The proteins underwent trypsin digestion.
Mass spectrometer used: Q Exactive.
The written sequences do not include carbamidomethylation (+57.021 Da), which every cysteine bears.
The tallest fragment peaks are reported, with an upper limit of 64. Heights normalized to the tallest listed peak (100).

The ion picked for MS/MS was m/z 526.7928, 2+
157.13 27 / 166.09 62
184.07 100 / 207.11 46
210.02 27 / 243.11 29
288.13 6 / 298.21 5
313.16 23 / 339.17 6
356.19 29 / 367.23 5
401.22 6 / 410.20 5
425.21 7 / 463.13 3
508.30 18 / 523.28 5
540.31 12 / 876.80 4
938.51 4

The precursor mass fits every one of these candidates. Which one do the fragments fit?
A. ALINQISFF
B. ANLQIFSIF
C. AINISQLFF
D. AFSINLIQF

A = ALINQISFF. Per candidate, the matched b and y ions number 4 for A, 2 for B, 2 for C and 1 for D.

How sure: 0.99
Peak identities: 157.13 a2; 166.09 y1; 298.21 b3; 313.16 y2; 356.19 INQ internal; 523.28 b5-NH3; 540.31 b5